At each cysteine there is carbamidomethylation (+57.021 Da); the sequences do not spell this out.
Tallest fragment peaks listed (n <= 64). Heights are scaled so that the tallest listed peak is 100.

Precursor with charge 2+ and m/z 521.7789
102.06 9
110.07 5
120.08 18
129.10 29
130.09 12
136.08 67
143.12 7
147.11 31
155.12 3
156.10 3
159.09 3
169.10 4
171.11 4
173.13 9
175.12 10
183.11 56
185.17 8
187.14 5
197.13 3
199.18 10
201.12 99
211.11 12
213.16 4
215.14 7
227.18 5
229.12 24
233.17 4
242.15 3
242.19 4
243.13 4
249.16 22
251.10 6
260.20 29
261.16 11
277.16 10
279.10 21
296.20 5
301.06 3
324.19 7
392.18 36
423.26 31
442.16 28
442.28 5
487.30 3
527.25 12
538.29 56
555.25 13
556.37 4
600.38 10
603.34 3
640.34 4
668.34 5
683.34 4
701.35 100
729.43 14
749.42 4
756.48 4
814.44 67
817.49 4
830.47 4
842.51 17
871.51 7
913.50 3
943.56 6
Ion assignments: 701.35: y5 | 201.12: a2 | 136.08: immonium Y | 814.44: y6 | 538.29: y4 | 392.18: internal LYD | 423.26: y3 | 147.11: y1 | 129.10: y1-H2O | 260.20: y2 | 442.16: internal YDY | 229.12: b2 | 249.16: internal LY-CO | 279.10: internal YD | 555.25: internal LYDY | 211.11: b2-H2O | 130.09: y1-NH3 | 277.16: internal LY | 102.06: a1 | 185.17: internal VL-CO | 324.19: b3-H2O | 251.10: internal YD-CO | 683.34: y5-H2O | 242.19: y2-H2O | 213.16: internal VL | 913.50: y7
Peptide matches:
1. EVLYDYLK (confidence 99%)
Mods: none; Elemental formula: C50H75N9O15; Calculated mass: 1041.5383 Da; Intensity explained: 72%; Backbone bonds with an ion: 7 of 7; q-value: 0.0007; Observed mass: 1041.543 Da; Stretches of unproven order: none

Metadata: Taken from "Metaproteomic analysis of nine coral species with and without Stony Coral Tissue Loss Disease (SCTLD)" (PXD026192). Experimental condition: organism: Colpophyllia natans; material: coral nubbin (tissue with skeleton). The digesting enzyme was trypsin. The mass spectrometer was Orbitrap Fusion Lumos.